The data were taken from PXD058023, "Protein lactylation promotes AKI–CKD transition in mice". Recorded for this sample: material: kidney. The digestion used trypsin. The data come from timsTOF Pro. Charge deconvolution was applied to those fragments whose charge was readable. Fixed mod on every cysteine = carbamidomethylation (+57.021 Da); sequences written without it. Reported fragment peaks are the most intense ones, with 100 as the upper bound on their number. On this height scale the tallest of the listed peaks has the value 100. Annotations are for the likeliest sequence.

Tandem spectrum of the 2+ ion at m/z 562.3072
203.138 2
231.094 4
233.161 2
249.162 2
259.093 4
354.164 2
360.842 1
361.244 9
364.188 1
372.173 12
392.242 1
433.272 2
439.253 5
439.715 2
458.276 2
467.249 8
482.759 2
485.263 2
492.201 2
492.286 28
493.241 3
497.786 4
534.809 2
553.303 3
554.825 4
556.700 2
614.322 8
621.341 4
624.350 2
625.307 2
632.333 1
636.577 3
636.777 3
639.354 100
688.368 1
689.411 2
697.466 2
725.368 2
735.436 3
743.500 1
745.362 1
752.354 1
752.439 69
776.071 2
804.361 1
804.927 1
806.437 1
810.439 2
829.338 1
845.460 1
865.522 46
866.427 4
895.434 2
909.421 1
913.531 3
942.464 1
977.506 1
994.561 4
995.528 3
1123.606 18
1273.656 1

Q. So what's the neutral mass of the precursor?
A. Applying (m/z − 1.00728) × 2 yields 1122.600 Da.

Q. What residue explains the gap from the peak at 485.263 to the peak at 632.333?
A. Delta = 147.070; match: phenylalanine (F) (residue mass 147.068).

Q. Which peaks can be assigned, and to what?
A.
231.094 → a2+
259.093 → b2+
354.164 → b3-H2O+
361.244 → y2+
372.173 → b3+
433.272 → y6++
467.249 → b4-H2O+
485.263 → b4+
492.286 → y3+
497.786 → y7++
553.303 → precursor-H2O++
614.322 → b5-H2O+
621.341 → y4-H2O+
632.333 → b5+
639.354 → y4+
745.362 → b6-H2O+
752.439 → y5+
865.522 → y6+
977.506 → b7+
994.561 → y7+
1123.606 → precursor+

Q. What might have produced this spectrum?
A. EELLFMK[hydroxyisobutyryl]K
Estimated confidence: 90%
Competing matches: none close

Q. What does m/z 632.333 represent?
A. m/z 632.333 corresponds to b5+, i.e. the first 5 residues (EELLF), charge 1+.

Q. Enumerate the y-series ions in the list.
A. y2, y3, y4, y5, y6 and y7.